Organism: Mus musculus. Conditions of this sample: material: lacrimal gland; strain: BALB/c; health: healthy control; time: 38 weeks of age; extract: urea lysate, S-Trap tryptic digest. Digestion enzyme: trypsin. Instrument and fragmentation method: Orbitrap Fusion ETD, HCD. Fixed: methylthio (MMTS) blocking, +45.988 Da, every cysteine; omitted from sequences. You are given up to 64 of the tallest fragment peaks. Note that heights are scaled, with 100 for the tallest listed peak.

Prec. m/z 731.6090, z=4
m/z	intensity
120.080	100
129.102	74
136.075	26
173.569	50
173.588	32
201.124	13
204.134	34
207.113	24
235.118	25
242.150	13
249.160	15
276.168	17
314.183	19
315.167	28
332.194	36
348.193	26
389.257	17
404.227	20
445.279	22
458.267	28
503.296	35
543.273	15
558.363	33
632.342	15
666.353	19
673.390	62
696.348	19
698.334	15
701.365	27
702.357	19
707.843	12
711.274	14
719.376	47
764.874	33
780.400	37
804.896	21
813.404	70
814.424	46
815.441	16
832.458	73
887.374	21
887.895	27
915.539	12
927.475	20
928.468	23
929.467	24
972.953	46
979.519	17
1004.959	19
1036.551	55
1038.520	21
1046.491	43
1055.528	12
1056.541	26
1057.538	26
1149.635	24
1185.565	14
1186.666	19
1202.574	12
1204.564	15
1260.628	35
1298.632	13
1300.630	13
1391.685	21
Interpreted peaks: 204.13 (y2 +GK) | 332.19 (y3 +Q) | 445.28 (y4 +I) | 558.36 (y5 +L) | 673.39 (y6 +D) | 915.54 (y8 +NK) | 458.27 (y8²⁺) | 1391.69 (y12) | 696.35 (y12²⁺) | 764.87 (y13²⁺ +H) | 813.40 (y14²⁺ +P) | 887.90 (y15²⁺ +C) | 972.95 (y17²⁺ +GL) | 1046.49 (y18²⁺ +F) | 276.17 (b2 +KF) | 389.26 (b3 +I) | 632.34 (b5 +QD) | 719.38 (b6 +S) | 832.46 (b7 +I) | 979.52 (b8 +F) | 1036.55 (b9 +G) | 1149.64 (b10 +L) | 1298.63 (b11 +C) | 1004.96 (b17²⁺) | 129.10 (y1-H2O) | 314.18 (y3-H2O) | 315.17 (y3-NH3) | 804.90 (y14-NH3²⁺) | 701.37 (b6-H2O) | 815.44 (b7-NH3) | 201.12 (int SI) | 235.12 (int PH) | 242.15 (int IQ) | 711.27 (int PHMTED) | 120.08 (imm F)
Best hit: KFIQDSIFGLCPHMTEDNKDLIQGK, probability 99%
Molecular formula: C128H203N33O39S3; Theoretical neutral mass: 2922.4078 Da; Matched intensity: 63%; Bond coverage: 17 of 24; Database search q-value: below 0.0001; Observed mass: 2922.407 Da; Residues whose order the peaks leave open: K1-F2, Q4-D5, M14-D17, N18-K19, G24-K25
Looks chimeric with: AYLVSNEPMEGAFNYVQTR, charge 3, m/z 730.35; its peaks: 348.19 (b3) | 404.23 (y3) | 503.30 (y4) | 780.40 (y6) | 927.48 (y7) | 1055.53 (y9)